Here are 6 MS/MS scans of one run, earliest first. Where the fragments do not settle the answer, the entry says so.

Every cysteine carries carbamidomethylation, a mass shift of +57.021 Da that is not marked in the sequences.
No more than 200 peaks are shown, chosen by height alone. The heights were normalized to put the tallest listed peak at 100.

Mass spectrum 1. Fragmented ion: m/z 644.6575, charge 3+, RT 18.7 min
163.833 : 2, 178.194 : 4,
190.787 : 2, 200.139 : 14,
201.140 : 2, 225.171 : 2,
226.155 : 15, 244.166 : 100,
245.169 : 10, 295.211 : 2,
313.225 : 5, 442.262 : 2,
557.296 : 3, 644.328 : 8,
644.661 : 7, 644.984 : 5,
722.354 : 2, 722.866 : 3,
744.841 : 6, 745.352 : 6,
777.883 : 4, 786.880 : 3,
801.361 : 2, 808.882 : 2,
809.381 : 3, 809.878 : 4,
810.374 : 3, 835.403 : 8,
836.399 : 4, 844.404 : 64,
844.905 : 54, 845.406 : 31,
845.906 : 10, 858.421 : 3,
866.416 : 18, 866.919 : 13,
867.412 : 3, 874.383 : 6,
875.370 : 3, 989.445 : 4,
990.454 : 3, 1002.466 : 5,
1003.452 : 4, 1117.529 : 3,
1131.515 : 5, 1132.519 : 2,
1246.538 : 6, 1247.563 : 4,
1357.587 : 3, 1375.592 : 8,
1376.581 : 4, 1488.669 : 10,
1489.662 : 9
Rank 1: unknown
Neutral mass: 1930.951 Da

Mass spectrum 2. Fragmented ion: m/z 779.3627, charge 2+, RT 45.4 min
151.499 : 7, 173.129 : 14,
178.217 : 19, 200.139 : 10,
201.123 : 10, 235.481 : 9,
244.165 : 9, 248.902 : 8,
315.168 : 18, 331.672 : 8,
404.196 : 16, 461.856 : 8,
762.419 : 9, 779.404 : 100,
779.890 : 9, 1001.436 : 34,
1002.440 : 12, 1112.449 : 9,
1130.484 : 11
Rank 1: SLNIEPADQADPCK
ID confidence: high
Could also be: none close
Precursor mass error: -2.1 ppm
Matched intensity: 36%
Bonds covered: 5 of 13
Neutral mass: 1556.711 Da
Peak assignments:
- 404.196: y3
- 1001.436: y9
- 1130.484: y10
- 201.123: b2
- 315.168: b3
- 173.129: a2
- 1002.440: y9 isotope

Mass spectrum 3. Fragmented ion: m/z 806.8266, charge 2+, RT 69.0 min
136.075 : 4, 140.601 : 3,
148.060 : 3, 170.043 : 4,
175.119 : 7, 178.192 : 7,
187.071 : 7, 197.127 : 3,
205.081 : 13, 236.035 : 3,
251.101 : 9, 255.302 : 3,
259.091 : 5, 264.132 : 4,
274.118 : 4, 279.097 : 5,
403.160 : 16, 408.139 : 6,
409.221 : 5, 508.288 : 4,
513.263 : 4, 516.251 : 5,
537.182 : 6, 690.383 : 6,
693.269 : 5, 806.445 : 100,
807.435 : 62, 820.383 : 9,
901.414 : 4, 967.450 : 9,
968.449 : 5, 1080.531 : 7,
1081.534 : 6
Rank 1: DYEEVGVDSVEGEGE
ID confidence: high
Could also be: none close
Precursor mass error: -2.3 ppm
Matched intensity: 17%
Bonds covered: 6 of 14
Neutral mass: 1611.639 Da
Peak assignments:
- 148.060: y1
- 205.081: y2
- 279.097: b2
- 408.139: b3
- 537.182: b4
- 693.269: b6
- 187.071: y2-H2O
- 251.101: a2
- 136.075: imm. Y

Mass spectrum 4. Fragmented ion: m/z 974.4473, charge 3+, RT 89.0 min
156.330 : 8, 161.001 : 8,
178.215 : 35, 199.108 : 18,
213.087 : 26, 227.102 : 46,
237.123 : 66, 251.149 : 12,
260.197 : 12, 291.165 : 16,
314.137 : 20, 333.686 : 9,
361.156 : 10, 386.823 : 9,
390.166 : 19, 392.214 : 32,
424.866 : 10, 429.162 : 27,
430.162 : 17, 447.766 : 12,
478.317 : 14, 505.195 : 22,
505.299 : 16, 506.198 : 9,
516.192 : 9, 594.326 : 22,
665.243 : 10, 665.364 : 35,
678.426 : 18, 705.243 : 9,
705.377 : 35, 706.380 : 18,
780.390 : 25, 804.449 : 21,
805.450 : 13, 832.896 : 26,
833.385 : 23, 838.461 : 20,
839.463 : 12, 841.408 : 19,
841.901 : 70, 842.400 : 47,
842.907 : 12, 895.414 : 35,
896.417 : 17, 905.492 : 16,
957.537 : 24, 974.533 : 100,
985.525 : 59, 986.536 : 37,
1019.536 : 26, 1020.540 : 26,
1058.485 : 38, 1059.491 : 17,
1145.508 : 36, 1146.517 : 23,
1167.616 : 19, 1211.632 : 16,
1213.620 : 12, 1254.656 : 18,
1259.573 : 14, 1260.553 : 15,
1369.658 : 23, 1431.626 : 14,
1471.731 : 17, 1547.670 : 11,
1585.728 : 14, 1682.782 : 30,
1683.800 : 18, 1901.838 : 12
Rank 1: KVHLSICFPEYDGNNSYDDAGNYIK selected as M+2
ID confidence: very high
Could also be: none close
Matched intensity: 34%
Bonds covered: 13 of 24
Neutral mass: 2920.320 Da (M+2 peak)
Peak assignments:
- 260.197: y2
- 594.326: y5
- 665.364: y6
- 780.390: y7
- 895.414: y8
- 1058.485: y9
- 1145.508: y10
- 1259.573: y11
- 478.317: b4
- 678.426: b6
- 838.461: b7
- 985.525: b8
- 1211.632: b10
- 1471.731: b12-H2O
- 957.537: a8
- 361.156: int SIC
- 390.166: int PEY
- 505.195: int PEYD
- 506.198: int PEYD isotope
- 839.463: b7 isotope
- 896.417: y8 isotope
- 986.536: b8 isotope
- 1059.491: y9 isotope
- 1146.517: y10 isotope

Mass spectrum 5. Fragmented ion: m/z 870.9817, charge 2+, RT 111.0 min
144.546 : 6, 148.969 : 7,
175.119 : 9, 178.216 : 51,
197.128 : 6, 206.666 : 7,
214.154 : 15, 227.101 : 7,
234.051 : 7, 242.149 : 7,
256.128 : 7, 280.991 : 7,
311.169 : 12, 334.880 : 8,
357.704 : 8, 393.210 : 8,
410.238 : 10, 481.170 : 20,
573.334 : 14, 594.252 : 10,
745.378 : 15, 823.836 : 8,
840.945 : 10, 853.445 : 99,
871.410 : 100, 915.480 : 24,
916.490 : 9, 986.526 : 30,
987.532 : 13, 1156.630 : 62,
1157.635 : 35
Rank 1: Q(+0.98)ISVRGLAGLGDVAEVR
ID confidence: moderate
Could also be: QISVRGLAGLGDVAEVR selected as M+1 - very low
A deamidated peptide is hard to tell from a heavier isotope of the unmodified one.
Neutral mass: 1739.949 Da
Peak assignments (top candidate):
- 175.119: y1
- 573.334: y5
- 745.378: y7
- 915.480: y9
- 986.526: y10
- 1156.630: y12
- 242.149: int GLA
- 916.490: y9 isotope
- 987.532: y10 isotope
- 1157.635: y12 isotope

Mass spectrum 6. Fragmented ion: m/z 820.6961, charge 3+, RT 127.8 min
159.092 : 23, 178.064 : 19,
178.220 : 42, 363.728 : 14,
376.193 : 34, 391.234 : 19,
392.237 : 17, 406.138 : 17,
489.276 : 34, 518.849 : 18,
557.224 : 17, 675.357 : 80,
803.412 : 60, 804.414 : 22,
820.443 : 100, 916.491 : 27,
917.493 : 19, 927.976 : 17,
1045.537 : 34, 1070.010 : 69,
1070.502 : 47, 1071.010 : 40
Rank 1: CCGNNGFRDWFEIQWISNR selected as M+1
ID confidence: high
Could also be: none close
Matched intensity: 52%
Bonds covered: 7 of 18
Neutral mass: 2459.066 Da (M+1 peak)
Peak assignments:
- 376.193: y3
- 489.276: y4
- 675.357: y5
- 803.412: y6
- 916.491: y7
- 1045.537: y8
- 1070.010: y17++
- 159.092: imm. W
- 804.414: y6 isotope
- 917.493: y7 isotope

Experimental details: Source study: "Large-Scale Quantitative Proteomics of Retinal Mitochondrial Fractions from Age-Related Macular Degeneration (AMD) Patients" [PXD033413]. Sample species: Homo sapiens. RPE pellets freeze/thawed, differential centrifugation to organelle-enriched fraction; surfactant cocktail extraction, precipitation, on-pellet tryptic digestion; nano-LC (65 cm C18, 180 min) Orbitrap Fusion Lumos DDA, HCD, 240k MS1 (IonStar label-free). Digestion enzyme: trypsin. The peptides were measured on Orbitrap Fusion Lumos.